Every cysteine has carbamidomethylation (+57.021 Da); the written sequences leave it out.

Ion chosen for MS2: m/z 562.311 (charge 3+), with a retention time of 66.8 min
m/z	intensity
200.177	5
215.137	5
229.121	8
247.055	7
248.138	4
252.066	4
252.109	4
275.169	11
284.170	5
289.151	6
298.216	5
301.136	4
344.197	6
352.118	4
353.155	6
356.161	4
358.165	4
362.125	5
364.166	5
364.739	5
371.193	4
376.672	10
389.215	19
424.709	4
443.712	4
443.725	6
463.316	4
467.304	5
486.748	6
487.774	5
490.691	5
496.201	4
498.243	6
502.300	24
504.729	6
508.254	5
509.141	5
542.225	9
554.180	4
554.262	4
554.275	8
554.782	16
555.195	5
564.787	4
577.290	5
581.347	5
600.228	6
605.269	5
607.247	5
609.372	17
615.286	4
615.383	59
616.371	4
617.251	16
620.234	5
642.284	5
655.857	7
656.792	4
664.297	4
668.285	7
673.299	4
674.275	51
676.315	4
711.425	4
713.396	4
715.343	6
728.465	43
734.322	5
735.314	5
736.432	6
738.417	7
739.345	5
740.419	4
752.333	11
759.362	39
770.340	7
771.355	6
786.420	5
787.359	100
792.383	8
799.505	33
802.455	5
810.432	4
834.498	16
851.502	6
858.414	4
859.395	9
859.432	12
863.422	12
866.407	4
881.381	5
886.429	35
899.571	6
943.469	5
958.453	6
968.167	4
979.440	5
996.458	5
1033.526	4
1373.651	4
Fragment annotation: b7 (787.359) | y5 (615.383) | b6 (674.275) | y6 (728.465) | a7 (759.362) | b8 (886.429) | y7 (799.505) | y4 (502.300) | y3 (389.215) | b5 (617.251) | y2 (275.169) | b7-NH3 (770.340) | b5-NH3 (600.228) | internal ALI (298.216) | y6++ (364.739) | b3-NH3 (356.161) | b8++ (443.712)
Rank 1: TRDEDGLVALIINQK
Assignment confidence: 99%
Modifications: none; Elemental formula: C72H125N21O25; Monoisotopic mass: 1683.9155 Da; Intensity explained: 49%; Backbone bonds with an ion: 9 of 14; Precursor neutral mass: 1683.911 Da

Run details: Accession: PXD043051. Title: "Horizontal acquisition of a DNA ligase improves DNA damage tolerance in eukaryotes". Sample from Adineta vaga. Recorded for this sample: material: whole animal soluble protein extract. Cleaved with trypsin. Tandem mass spectra were obtained on timsTOF Pro.